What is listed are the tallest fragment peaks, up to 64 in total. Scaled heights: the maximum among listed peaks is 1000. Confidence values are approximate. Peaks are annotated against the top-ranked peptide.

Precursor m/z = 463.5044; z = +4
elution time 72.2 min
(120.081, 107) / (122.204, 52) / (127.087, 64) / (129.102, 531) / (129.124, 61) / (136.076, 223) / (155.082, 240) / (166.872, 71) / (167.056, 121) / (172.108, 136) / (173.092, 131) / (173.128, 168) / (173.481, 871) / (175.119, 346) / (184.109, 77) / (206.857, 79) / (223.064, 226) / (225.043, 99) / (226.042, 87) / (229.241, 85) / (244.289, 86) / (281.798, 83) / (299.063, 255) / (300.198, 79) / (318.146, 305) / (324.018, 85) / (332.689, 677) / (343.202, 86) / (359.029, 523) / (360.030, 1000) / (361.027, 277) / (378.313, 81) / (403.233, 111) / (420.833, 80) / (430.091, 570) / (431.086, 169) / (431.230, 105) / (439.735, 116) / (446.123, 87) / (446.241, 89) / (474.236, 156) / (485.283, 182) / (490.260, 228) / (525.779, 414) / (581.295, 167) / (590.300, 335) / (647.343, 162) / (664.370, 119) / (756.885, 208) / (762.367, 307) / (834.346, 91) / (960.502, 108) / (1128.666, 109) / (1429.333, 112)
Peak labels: 120.08 = F immonium; 136.08 = Y immonium; 175.12 = y_1; 318.15 = PGY internal; 332.69 = y_4^2+; 431.23 = PGYL internal; 439.74 = y_6^2+; 446.24 = KPGY internal; 490.26 = y_7^2+; 525.78 = y_8^2+; 581.30 = y_9-H2O^2+; 590.30 = y_9^2+; 647.34 = y_4-NH3; 664.37 = y_4; 756.89 = y_12^2+; 762.37 = y_5-NH3
Top candidate: LKPGYLEATVDWFRR 99%
Theoretical neutral mass: 1849.9839 Da; Precursor error: +2.5 ppm; Explained intensity: 34%; Bond coverage: 7 of 14; Taxon: Homo sapiens; Observed mass: 1849.988 Da

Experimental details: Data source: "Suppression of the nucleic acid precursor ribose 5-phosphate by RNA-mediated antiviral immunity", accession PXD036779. The sample was prepared from Homo sapiens. The sample: strain: HEK293 (PKR suppressed); material: cells; time: 48 h after transfection; extract: GFP-Trap pull-down, tryptic digest. The digest was prepared with trypsin. The mass spectrometer was Orbitrap Fusion.